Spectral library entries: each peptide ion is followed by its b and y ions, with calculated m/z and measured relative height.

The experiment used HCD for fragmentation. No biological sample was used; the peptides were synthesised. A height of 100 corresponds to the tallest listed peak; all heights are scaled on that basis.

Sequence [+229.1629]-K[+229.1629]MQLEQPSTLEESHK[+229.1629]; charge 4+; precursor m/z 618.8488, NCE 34
257.1710: 40.9 <y2 2+>
300.6870: 27.3 <y3 2+>
365.2083: 9.1 <y4 2+>
376.2757: 54.5 <y1>
423.7672: 13.6 <b3 2+>
429.7296: 9.1 <y5 2+>
480.3093: 13.6 <b4 2+>
486.2716: 4.5 <y6 2+>
513.3347: 40.9 <y2>
536.7955: 4.5 <y7 2+>
544.8306: 36.4 <b5 2+>
600.3667: 31.8 <y3>
608.8599: 100.0 <b6 2+>
628.8378: 9.1 <y9 2+>
700.9022: 18.2 <b8 2+>
729.4092: 22.7 <y4>
751.4261: 31.8 <b9 2+>
807.9681: 9.1 <b10 2+>
858.4518: 13.6 <y5>
872.4894: 13.6 <b11 2+>
937.0107: 4.5 <b12 2+>
1216.7124: 4.5 <b6>

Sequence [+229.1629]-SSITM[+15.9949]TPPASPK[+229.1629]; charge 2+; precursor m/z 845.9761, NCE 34
317.2022: 21.0 <b1>
376.2757: 16.0 <y1>
404.2343: 44.0 <b2>
413.2552: 6.0 <y6 2+>
473.3285: 100.0 <y2>
517.3184: 29.0 <b3>
560.3605: 29.0 <y3>
618.3660: 40.0 <b4>
631.3976: 8.0 <y4>
728.4504: 28.0 <y5>
765.4014: 10.0 <b5>
825.5032: 89.0 <y6>
866.4491: 9.0 <b6>
926.5508: 7.0 <y7>
1131.5917: 1.0 <b9>
1218.6238: 1.0 <b10>

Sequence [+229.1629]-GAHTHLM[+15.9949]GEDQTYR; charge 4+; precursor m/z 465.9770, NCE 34
175.1190: 52.0 <y1>
245.1363: 6.0 <b5 3+>
248.1475: 9.0 <b3 2+>
331.8428: 21.0 <b7 3+>
338.1823: 66.0 <y2>
350.8499: 15.0 <b8 3+>
367.2008: 100.0 <b5 2+>
423.7428: 71.0 <b6 2+>
432.2064: 10.0 <b10 3+>
439.2299: 90.0 <y3>
495.2877: 20.0 <b3>
497.2605: 63.0 <b7 2+>
525.7712: 40.0 <b8 2+>
567.2885: 24.0 <y4>
590.2925: 23.0 <b9 2+>
596.3354: 26.0 <b4>
647.8060: 40.0 <b10 2+>
682.3155: 29.0 <y5>
733.3943: 11.0 <b5>

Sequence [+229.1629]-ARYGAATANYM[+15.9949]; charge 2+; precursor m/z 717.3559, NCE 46
166.0532: 100.0 <y1>
301.2073: 23.4 <b1>
329.1166: 16.9 <y2>
374.7188: 13.0 <b5 2+>
410.2374: 19.5 <b6 2+>
457.3084: 22.1 <b2>
460.7612: 44.2 <b7 2+>
496.2798: 23.4 <b8 2+>
553.3012: 19.5 <b9 2+>
677.3932: 9.1 <b4>
748.4304: 22.1 <b5>
819.4675: 20.8 <b6>
920.5151: 35.1 <b7>
991.5522: 11.7 <b8>
1105.5952: 22.1 <b9>

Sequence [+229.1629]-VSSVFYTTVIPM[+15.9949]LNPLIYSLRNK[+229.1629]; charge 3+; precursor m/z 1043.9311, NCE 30
329.2386: 15.4 <b1>
376.2757: 3.8 <y1>
416.2707: 7.7 <b2>
503.3027: 7.7 <b3>
602.3711: 23.1 <b4>
666.9137: 19.2 <y9 2+>
723.9351: 11.5 <y10 2+>
749.4395: 30.8 <b5>
780.4772: 3.8 <y11 2+>
846.5359: 3.8 <y5>
902.5212: 100.0 <y13 2+>
912.5028: 23.1 <b6>
959.0633: 26.9 <y14 2+>
1008.5975: 11.5 <y15 2+>
1009.5992: 15.4 <y6>
1013.5505: 15.4 <b7>
1059.1213: 7.7 <y16 2+>
1109.6451: 11.5 <y17 2+>
1114.5981: 19.2 <b8>
1122.6832: 7.7 <y7>
1191.1769: 11.5 <y18 2+>
1213.6666: 34.6 <b9>
1264.7111: 7.7 <y19 2+>
1326.7506: 65.4 <b10>
1332.8201: 34.6 <y9>
1401.2773: 7.7 <y22 2+>
1446.8630: 11.5 <y10>
1559.9470: 3.8 <y11>
1804.0353: 23.1 <y13>

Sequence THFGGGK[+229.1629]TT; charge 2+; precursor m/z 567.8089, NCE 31
239.1139: 54.0 <b2>
386.1823: 18.0 <b3>
443.2037: 1.0 <b4>
448.7556: 1.0 <y7 2+>
457.7559: 3.0 <b7 2+>
508.2798: 3.0 <b8 2+>
517.2850: 18.0 <y8 2+>
578.3711: 1.0 <y3>
635.3926: 3.0 <y4>
692.4140: 9.0 <y5>
749.4355: 52.0 <y6>
896.5039: 100.0 <y7>